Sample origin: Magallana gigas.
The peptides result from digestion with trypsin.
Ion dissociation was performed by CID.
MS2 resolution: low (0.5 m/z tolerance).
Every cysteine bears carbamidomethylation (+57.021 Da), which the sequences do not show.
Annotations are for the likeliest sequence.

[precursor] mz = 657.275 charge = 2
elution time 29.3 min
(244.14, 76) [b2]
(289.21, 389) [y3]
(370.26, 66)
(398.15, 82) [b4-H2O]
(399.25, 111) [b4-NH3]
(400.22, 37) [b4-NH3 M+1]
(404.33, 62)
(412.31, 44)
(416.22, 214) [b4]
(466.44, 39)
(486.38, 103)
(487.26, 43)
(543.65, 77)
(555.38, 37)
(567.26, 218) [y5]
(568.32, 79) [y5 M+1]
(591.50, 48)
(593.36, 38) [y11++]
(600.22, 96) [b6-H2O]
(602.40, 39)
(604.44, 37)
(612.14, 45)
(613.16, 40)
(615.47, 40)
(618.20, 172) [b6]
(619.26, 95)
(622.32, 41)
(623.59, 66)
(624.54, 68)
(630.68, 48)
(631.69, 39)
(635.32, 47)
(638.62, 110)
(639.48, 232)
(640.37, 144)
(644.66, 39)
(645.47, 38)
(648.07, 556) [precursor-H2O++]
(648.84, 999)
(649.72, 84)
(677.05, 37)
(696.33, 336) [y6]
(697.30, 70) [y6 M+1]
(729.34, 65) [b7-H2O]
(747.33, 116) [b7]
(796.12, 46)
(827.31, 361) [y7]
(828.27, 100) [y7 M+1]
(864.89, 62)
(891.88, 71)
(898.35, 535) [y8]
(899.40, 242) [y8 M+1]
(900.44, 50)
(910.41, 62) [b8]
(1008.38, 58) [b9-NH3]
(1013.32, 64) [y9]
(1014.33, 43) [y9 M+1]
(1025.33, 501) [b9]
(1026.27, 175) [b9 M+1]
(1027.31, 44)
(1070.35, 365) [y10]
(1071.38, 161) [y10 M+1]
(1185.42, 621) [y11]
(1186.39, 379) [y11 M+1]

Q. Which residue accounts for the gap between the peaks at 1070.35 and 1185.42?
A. The interval measures 115.07 and matches aspartate (D), residue mass 115.03.

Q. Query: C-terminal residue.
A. Arginine [R].

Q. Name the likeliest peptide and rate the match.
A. KDGDAMEYDGGR (0.99)

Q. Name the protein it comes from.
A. protein disulfide-isomerase (A0A8W8MXV3), residues 260 to 271 (not unique: other genes encoding it, 5).

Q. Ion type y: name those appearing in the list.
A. y3, y5, y6, y7, y8, y9, y10 and y11.